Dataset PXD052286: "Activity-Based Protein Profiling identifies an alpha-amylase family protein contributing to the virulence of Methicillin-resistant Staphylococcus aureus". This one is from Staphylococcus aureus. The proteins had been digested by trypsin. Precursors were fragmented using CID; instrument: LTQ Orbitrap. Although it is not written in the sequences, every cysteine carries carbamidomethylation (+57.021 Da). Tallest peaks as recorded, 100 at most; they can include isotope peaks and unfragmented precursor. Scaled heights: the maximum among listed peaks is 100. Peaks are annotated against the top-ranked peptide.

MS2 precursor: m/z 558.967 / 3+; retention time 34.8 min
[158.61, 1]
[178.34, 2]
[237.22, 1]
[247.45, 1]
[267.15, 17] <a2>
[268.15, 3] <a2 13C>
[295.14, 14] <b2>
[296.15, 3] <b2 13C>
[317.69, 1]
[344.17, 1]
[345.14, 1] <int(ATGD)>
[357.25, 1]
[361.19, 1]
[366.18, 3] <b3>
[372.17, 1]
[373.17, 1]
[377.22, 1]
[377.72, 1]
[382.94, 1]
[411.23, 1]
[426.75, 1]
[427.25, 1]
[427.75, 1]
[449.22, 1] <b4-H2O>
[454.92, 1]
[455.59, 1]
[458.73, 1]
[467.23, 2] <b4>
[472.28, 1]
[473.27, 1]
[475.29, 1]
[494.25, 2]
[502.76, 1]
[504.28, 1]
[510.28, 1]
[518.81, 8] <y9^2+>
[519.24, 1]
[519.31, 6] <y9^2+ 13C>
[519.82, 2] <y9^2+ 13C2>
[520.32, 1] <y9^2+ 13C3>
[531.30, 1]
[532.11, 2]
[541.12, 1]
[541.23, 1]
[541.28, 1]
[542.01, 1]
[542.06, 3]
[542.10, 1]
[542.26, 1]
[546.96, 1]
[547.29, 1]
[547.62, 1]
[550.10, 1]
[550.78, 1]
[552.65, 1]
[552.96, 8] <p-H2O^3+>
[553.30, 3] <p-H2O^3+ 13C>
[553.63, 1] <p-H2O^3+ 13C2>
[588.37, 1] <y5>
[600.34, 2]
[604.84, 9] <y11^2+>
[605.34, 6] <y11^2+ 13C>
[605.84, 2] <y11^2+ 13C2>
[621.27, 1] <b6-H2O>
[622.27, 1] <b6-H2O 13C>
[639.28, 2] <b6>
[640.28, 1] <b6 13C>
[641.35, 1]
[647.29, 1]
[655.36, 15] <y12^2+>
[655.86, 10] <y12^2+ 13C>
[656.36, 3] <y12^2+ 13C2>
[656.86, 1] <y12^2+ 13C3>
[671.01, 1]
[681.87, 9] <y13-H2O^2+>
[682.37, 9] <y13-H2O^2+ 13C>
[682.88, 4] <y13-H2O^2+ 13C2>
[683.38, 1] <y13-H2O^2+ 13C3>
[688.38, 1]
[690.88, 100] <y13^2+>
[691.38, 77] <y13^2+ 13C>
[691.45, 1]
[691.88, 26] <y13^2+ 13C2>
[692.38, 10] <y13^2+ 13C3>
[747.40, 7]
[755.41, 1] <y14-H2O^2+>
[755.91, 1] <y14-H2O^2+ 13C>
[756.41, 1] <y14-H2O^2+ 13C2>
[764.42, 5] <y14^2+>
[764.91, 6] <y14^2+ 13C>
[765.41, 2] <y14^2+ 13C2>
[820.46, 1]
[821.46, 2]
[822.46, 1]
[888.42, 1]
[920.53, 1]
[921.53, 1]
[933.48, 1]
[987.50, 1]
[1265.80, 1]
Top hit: FFATGDPTHITNIIK
Assignment confidence: 90%
PTMs: none | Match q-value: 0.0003 | Source protein: Glutamate racemase (murI, P63637) | Protein positions: 236-250 | Neutral mass: 1673.879 Da | Order not shown by the fragments: G5-D6, P7-I10, T11-K15